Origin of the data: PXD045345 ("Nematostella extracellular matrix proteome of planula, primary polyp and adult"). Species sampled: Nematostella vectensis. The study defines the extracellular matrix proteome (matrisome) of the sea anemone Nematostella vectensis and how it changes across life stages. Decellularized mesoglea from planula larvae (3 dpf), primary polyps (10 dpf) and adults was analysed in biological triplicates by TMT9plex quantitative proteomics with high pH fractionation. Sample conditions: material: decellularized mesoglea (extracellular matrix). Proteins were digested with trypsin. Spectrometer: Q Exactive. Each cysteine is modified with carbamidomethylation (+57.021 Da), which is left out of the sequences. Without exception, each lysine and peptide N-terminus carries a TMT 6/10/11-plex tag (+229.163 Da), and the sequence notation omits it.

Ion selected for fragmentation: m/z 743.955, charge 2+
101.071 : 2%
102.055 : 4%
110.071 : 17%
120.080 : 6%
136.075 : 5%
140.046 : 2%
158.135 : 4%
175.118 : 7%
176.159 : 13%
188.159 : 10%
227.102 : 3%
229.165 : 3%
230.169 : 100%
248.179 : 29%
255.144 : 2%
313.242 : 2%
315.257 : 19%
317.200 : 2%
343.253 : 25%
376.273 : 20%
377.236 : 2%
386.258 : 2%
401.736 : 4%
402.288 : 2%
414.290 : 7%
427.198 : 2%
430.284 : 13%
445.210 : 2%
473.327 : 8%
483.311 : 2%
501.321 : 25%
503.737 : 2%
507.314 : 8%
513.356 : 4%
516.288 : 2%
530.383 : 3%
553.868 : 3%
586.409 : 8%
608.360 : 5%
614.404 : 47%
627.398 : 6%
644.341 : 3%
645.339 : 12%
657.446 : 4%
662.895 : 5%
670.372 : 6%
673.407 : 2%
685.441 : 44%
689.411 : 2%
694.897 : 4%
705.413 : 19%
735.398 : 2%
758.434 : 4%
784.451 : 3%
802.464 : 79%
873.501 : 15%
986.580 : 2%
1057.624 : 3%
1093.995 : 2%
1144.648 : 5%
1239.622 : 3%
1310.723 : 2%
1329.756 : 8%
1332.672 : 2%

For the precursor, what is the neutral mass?
With 1.00728 as the proton mass, (m/z − 1.00728) × 2 = 1485.895 Da.

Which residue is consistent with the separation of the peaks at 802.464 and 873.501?
The separation is 71.037, consistent with alanine (A) at residue mass 71.037.

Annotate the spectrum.
376.273	y_1
507.314	y_2
608.360	y_3
705.413	y_4
802.464	y_5
401.736	y_5²⁺
873.501	y_6
986.580	y_7
1057.624	y_8
1144.648	y_9
343.253	b_1
430.284	b_2
501.321	b_3
614.404	b_4
685.441	b_5
784.451	y_5-H2O
483.311	b_3-H2O
315.257	a_1
402.288	a_2
473.327	a_3
586.409	a_4
657.446	a_5
427.198	internal PPTM
230.169	whole tag

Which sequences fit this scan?
1. ISALAPPTMK | 99%